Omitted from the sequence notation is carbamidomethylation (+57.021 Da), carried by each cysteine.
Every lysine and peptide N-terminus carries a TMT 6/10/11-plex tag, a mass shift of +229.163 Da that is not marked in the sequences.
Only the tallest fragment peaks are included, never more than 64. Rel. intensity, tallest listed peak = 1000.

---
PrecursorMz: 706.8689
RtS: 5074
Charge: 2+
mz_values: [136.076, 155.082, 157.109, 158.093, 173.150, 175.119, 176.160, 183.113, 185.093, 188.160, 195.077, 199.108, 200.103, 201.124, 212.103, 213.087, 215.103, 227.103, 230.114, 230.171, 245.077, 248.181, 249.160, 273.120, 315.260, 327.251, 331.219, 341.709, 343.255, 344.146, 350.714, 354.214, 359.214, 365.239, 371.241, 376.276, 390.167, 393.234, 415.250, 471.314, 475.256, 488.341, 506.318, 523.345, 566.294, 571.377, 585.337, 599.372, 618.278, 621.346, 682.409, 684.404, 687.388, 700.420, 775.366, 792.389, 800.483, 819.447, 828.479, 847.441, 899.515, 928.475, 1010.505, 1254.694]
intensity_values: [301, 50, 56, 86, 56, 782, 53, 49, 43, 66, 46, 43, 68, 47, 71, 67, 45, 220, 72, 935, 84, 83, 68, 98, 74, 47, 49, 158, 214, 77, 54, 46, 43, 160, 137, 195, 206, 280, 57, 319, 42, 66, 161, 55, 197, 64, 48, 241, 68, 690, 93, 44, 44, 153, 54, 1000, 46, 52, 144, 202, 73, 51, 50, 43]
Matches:
* YLDPEYIDR	0.99
Molecular formula: C62[13C]4H98N13[15N]O20
Calculated mass: 1411.7186 Da
Matched intensity: 62%
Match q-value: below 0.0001
Protein's organism: Mus musculus
Measured neutral mass: 1411.723 Da
Ion assignments:
792.389	y6
230.171	cleaved tag
175.119	y1
621.346	b3
136.076	Imm-Y
393.234	b1
227.103	internal PE
390.167	internal PEY
847.441	b5
566.294	y4
506.318	b2
365.239	a1
273.120	y2-NH3
158.093	y1-NH3
618.278	internal PEYID
213.087	internal DP
157.109	y1-H2O
775.366	y6-NH3
819.447	a5
1010.505	b6
185.093	internal DP-CO
199.108	internal PE-CO

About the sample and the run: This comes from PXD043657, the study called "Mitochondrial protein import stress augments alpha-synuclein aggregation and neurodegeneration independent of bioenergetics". Organism of origin: Mus musculus. Conditions of this sample: material: spinal cord, Triton X-100 insoluble fraction; extract: 0.5% Triton X-100 insoluble fraction. Proteolysis: trypsin. Instrument | Orbitrap Fusion Lumos.